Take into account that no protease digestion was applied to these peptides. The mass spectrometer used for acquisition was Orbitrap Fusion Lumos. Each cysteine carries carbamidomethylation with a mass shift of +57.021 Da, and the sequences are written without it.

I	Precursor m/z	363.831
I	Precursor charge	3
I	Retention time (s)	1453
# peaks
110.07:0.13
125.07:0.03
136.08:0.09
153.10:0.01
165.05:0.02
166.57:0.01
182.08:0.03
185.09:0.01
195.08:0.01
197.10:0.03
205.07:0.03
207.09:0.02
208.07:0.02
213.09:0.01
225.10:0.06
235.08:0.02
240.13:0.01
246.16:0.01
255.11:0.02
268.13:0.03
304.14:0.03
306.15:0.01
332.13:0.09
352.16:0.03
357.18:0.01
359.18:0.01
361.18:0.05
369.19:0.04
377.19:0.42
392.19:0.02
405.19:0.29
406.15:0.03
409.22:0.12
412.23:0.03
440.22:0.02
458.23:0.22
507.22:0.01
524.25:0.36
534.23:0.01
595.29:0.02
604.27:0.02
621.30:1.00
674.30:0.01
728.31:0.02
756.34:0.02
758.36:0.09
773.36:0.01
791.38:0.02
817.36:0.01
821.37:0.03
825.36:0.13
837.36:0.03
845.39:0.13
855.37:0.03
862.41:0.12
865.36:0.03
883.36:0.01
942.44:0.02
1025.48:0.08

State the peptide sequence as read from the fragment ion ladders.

Neutral precursor mass: 1088.471 Da, from m/z 363.831 at charge 3+.

We read the y series from the C-terminus, starting from water plus a proton (19.018):
y1 182.08: +163.06 = Y
y3 409.22: +227.14 = a gap that may be A + R, or L/I + N, or Q + V (this step gives no order)
y4 524.25: +115.03 = D
y5 621.30: +97.05 = P
y6 758.36: +137.06 = H
y7 845.39: +87.03 = S
y8 942.44: +97.05 = P
End of the y ladder to MH+: 147.04 = M(+15.99)

That gives M(+15.99)PSHPD<227.14>Y; these steps do not settle the rest.

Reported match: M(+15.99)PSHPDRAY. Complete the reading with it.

RA accounts for the 227.14 gap (calc. 227.138).
Calculated mass 1088.471 Da; observed 1088.471 Da.

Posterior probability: 0.99
Fragment annotation:
182.08  y1
409.22  y3
524.25  y4
621.30  y5
758.36  y6
845.39  y7
942.44  y8
837.36  b7
392.19  y3-17
507.22  y4-17
604.27  y5-17
268.13  b3-64
405.19  b4-64
332.13  b6-18^2
773.36  b7-64
185.09  int PS
197.10  int SH-28
207.09  int SH-18
213.09  int PD
225.10  int SH
369.19  int PDR
440.22  int PDRA
534.23  int PSHPD
110.07  imm(H)
136.08  imm(Y)